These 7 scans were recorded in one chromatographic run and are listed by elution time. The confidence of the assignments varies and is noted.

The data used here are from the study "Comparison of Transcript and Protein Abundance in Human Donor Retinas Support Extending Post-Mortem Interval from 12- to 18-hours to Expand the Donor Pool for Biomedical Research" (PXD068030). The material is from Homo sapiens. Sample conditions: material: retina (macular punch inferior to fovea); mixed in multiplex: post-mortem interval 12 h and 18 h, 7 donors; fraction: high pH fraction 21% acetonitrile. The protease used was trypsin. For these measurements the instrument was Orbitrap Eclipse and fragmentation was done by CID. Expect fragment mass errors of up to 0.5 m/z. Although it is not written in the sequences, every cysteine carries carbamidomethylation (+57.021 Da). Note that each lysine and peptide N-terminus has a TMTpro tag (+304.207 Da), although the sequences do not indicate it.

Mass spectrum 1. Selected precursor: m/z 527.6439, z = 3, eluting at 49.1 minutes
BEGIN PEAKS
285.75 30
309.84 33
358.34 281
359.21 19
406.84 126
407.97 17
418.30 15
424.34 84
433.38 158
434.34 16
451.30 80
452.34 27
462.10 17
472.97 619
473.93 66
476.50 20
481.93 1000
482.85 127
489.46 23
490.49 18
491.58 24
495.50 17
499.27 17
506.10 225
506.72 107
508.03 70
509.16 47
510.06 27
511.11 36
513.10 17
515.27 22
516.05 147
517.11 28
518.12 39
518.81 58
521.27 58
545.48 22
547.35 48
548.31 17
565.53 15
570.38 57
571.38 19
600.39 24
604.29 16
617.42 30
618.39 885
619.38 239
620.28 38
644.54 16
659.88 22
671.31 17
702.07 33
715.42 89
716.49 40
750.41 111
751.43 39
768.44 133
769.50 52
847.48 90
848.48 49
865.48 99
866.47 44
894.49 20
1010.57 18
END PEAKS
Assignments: 570.38 -> y5, 285.75 -> y5(2+), 768.44 -> y7, 865.48 -> y8, 433.38 -> y8(2+), 481.93 -> y9(2+), 547.35 -> b2, 618.39 -> b3, 715.42 -> b4, 358.34 -> b4(2+), 406.84 -> b5(2+), 1010.57 -> b7, 506.10 -> b7(2+), 750.41 -> y7-H2O, 847.48 -> y8-H2O, 424.34 -> y8-H2O(2+), 472.97 -> y9-H2O(2+), 600.39 -> b3-H2O, 548.31 -> b2 iso1, 571.38 -> y5 iso1, 619.38 -> b3 iso1, 716.49 -> b4 iso1, 769.50 -> y7 iso1, 866.47 -> y8 iso1
Suggested sequence: LEAPPPTPGQLR at M+1
P(correct): 0.99
Modified residues: only the fixed ones
Formula: C65[13C]7H119N17[15N]2O20
Monoisotopic mass: 1578.9054 Da
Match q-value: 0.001
Protein: Transmembrane protein 65 (TMEM65, Q6PI78)
Order not fixed by the main ion series: L1-E2, P6-T7, P8-R12

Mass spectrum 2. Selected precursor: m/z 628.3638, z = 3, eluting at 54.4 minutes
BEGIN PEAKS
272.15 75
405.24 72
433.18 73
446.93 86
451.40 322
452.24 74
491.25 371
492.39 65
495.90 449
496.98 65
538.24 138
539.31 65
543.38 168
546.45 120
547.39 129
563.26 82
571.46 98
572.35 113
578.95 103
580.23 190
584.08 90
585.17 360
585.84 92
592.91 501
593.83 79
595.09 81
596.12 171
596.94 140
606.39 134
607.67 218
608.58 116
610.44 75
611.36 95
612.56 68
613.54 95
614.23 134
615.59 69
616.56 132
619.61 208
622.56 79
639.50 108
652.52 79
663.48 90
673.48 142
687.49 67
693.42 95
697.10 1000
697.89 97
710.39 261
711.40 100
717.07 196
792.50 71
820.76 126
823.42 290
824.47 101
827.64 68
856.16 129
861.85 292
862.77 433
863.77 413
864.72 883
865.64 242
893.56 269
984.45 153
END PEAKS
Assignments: 451.40 -> y1, 580.23 -> y2, 693.42 -> y3, 792.50 -> y4, 893.56 -> y5, 639.50 -> y8(2+), 697.10 -> y9(2+), 491.25 -> b2, 606.39 -> b3, 495.90 -> b6(2+), 546.45 -> b7(2+), 596.12 -> b8(2+), 652.52 -> b9(2+), 717.07 -> b10(2+), 622.56 -> prec-H2O(3+), 452.24 -> y1 iso1, 492.39 -> b2 iso1
Suggested sequence: AN(+0.98)DRLDTVLEK
P(correct): 0.99
Modified residues: deamidation on N2
Formula: C69[13C]14H141N17[15N]4O27
Monoisotopic mass: 1882.0657 Da
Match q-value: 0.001
Protein: Microtubule-associated protein 2 (MAP2, P11137)
Order not fixed by the main ion series: A1-N2, R4-D6

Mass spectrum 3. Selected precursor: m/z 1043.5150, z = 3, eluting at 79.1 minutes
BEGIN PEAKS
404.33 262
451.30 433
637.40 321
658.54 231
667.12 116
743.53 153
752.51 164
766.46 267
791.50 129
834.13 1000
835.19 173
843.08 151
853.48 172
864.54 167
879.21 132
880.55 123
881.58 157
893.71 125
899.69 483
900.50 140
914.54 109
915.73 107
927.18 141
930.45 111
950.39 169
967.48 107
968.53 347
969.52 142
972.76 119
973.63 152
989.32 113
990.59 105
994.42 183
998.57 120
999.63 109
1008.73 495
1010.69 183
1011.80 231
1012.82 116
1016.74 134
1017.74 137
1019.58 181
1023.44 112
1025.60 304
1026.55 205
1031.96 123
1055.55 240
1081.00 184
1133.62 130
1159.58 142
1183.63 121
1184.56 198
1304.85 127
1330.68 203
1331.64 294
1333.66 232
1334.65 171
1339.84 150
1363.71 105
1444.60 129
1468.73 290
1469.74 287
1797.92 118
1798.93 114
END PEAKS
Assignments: 451.30 -> y1, 637.40 -> y3, 766.46 -> y4, 853.48 -> y5, 968.53 -> y6, 1055.55 -> y7, 1184.56 -> y8, 1331.64 -> y9, 1444.60 -> y10, 998.57 -> y15(2+), 404.33 -> b1, 1133.62 -> b8, 1333.66 -> b10, 843.08 -> b13(2+), 1797.92 -> b14, 899.69 -> b14(2+), 1081.00 -> b17(2+), 1339.84 -> b22(2+), 752.51 -> b12-H2O(2+), 834.13 -> b13-H2O(2+), 1330.68 -> b22-H2O(2+), 969.52 -> y6 iso1, 1334.65 -> b10 iso1, 1798.93 -> b14 iso1
Suggested sequence: VPESTGEESLSTYIFESN(+0.98)SEGEK
P(correct): 0.98
Modified residues: deamidation on N18
Formula: C123[13C]14H212N26[15N]4O52
Monoisotopic mass: 3127.5218 Da
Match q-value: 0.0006
Protein: DCC-interacting protein 13-beta (APPL2, Q8NEU8)
Order not fixed by the main ion series: P2-E8, S9-L10, S11-Y13, G21-E22

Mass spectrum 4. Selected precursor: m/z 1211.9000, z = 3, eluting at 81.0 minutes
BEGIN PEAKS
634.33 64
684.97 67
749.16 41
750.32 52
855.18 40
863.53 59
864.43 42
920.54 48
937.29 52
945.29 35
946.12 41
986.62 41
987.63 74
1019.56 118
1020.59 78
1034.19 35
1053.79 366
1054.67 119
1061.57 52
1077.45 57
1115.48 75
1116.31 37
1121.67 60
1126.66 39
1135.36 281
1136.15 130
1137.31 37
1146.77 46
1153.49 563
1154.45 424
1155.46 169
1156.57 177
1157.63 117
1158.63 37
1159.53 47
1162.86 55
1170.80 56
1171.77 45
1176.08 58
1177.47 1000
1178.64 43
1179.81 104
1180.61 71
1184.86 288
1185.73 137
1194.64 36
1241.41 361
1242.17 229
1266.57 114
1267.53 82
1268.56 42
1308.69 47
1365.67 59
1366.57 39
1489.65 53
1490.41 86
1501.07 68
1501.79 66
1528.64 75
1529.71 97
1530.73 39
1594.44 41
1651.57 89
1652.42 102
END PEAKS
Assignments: 634.33 -> y6, 1153.49 -> y10, 1266.57 -> y11, 1365.67 -> y12, 1528.64 -> y13, 750.32 -> b4, 863.53 -> b5, 920.54 -> b6, 1019.56 -> b7, 1156.57 -> b8, 684.97 -> b10(2+), 1053.79 -> b16(2+), 1135.36 -> b17(2+), 1184.86 -> b18(2+), 1241.41 -> b19(2+), 1651.57 -> b26(2+), 864.43 -> b5 iso1, 1020.59 -> b7 iso1, 1154.45 -> y10 iso1, 1157.63 -> b8 iso1, 1267.53 -> y11 iso1, 1366.57 -> y12 iso1
Suggested sequence: GMQELGVHPDQETYTDYVIPCFDSVN(+0.98)SAR
P(correct): 0.90
Modified residues: deamidation on N26
Formula: C151[13C]7H238N38[15N]2O54S2
Monoisotopic mass: 3632.6724 Da
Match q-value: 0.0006
Protein: Leucine-rich PPR motif-containing protein, mitochondrial (LRPPRC, P42704)
Order not fixed by the main ion series: G1-E4, P9-D10, Q11-D16, P20-D23, S24-N26, S27-R29

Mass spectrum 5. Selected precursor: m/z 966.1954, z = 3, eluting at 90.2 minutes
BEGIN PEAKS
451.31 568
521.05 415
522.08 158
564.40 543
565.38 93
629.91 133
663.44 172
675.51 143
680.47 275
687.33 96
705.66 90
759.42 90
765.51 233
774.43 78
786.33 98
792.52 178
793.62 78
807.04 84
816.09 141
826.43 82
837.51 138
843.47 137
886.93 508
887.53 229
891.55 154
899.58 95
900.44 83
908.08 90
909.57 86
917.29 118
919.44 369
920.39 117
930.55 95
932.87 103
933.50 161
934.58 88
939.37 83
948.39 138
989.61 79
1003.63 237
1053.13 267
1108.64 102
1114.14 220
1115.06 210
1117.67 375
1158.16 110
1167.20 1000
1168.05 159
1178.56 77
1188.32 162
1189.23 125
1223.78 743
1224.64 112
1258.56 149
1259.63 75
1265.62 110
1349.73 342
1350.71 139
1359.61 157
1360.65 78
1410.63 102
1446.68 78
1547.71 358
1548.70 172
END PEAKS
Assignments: 451.31 -> y1, 564.40 -> y2, 663.44 -> y3, 792.52 -> y4, 891.55 -> y5, 1349.73 -> y9, 675.51 -> y9(2+), 989.61 -> y15(2+), 919.44 -> b5, 1258.56 -> b8, 1359.61 -> b9, 1446.68 -> b10, 1547.71 -> b11, 1003.63 -> b15(2+), 1053.13 -> b16(2+), 1117.67 -> b17(2+), 1167.20 -> b18(2+), 1223.78 -> b19(2+), 765.51 -> b11-H2O(2+), 1108.64 -> b17-H2O(2+), 1158.16 -> b18-H2O(2+), 565.38 -> y2 iso1, 793.62 -> y4 iso1, 920.39 -> b5 iso1, 1259.63 -> b8 iso1, 1350.71 -> y9 iso1, 1360.65 -> b9 iso1, 1548.70 -> b11 iso1
Suggested sequence: VEEQEPELTSTPN(+0.98)FVVEVIK
P(correct): 0.95
Modified residues: deamidation on N13
Formula: C118[13C]14H212N24[15N]4O43
Monoisotopic mass: 2895.5614 Da
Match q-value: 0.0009
Protein: Complement component 1 Q subcomponent-binding protein, mitochondrial (C1QBP, Q07021)
Order not fixed by the main ion series: V1-E5, P6-L8, P12-V15

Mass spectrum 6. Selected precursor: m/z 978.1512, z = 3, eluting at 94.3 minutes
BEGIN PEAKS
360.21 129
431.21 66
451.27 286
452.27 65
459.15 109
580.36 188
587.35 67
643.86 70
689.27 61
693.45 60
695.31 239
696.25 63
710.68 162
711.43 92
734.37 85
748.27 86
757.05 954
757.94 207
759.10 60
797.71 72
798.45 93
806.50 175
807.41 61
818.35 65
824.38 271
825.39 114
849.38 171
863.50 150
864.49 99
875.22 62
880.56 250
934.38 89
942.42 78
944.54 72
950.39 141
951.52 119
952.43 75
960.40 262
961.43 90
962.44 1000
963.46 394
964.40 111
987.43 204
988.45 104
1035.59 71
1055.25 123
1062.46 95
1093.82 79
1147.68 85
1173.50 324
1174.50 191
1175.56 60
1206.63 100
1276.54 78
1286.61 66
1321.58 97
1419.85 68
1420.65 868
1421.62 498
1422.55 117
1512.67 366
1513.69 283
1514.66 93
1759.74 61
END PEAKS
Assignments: 451.27 -> y1, 580.36 -> y2, 695.31 -> y3, 824.38 -> y4, 987.43 -> y5, 1173.50 -> y6, 587.35 -> y6(2+), 1286.61 -> y7, 643.86 -> y7(2+), 1512.67 -> y9, 757.05 -> y9(2+), 806.50 -> y10(2+), 1035.59 -> y14(2+), 734.37 -> b4, 863.50 -> b5, 962.44 -> b6, 1206.63 -> b8, 1321.58 -> b9, 1420.65 -> b10, 710.68 -> b10(2+), 1759.74 -> b13, 880.56 -> b13(2+), 1055.25 -> b15(2+), 944.54 -> b6-H2O, 452.27 -> y1 iso1, 696.25 -> y3 iso1, 825.39 -> y4 iso1, 864.49 -> b5 iso1, 963.46 -> b6 iso1, 988.45 -> y5 iso1, 1174.50 -> y6 iso1, 1421.62 -> b10 iso1, 1513.69 -> y9 iso1
Suggested sequence: EGN(+0.98)QEVPFDVPELWYEDEK
P(correct): 0.80
Other possibilities: EGNQ(+0.98)EVPFDVPELWYEDEK [0.15]
Protein: Leucine-rich PPR motif-containing protein, mitochondrial (LRPPRC, P42704)

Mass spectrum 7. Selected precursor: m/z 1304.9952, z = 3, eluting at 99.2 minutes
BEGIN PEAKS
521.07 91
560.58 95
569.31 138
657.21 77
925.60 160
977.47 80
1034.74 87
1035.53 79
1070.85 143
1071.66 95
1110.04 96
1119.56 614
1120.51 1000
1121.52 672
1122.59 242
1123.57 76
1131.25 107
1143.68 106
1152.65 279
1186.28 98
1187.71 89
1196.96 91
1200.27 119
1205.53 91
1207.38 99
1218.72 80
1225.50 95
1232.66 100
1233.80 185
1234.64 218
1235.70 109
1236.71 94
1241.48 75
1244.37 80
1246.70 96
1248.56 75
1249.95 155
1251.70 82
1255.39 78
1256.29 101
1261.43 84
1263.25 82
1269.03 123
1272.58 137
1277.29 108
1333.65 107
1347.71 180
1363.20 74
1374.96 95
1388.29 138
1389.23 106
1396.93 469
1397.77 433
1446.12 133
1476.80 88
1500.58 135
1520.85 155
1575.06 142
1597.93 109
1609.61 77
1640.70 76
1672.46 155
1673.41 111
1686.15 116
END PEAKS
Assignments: 569.31 -> y5, 1119.56 -> y10, 560.58 -> y10(2+), 1218.72 -> y11, 1640.70 -> b12, 1070.85 -> b17(2+), 1233.80 -> b19(2+), 1396.93 -> b23(2+), 1241.48 -> y23-H2O(2+), 925.60 -> y8 or b6
Suggested sequence: ATVYSVEQDN(+0.98)DLELADAYYLGGVPPDQLPPSLR at M+2
P(correct): 0.55
Other possibilities: ATVYSVEQ(+0.98)DNDLELADAYYLGGVPPDQLPPSLR at M+2 [0.10]; another sequence or form [0.35]